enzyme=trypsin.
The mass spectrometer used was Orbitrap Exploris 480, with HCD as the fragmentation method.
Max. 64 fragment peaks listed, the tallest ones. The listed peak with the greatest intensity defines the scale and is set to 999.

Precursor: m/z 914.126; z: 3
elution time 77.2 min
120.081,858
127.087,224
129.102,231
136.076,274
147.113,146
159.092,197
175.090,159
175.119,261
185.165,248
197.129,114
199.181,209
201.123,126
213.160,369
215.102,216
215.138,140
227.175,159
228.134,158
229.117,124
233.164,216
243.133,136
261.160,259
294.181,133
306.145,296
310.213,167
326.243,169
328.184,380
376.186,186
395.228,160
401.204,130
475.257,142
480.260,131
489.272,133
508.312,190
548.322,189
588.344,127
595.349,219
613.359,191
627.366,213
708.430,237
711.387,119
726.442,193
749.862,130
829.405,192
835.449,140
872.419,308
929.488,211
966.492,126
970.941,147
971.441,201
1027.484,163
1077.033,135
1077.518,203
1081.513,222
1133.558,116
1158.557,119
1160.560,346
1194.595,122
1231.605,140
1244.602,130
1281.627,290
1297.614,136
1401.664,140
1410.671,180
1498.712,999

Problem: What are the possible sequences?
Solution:
1) VDLFLVLSMSHPGWNDAFYPYLR (confidence 99%)

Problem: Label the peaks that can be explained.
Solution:
175.119 → y1
548.322 → y4
711.387 → y5
929.488 → y7
1158.557 → y9
1401.664 → y11
1498.712 → y12
749.862 → y12^2
970.941 → y16^2
1027.484 → y17^2
1077.033 → y18^2
1133.558 → y19^2
215.102 → b2
328.184 → b3
475.257 → b4
588.344 → b5
326.243 → int LVL
376.186 → int DLF
489.272 → int DLFL
120.081 → immonium F
136.076 → immonium Y
159.092 → immonium W
971.441 → y16^2 isotope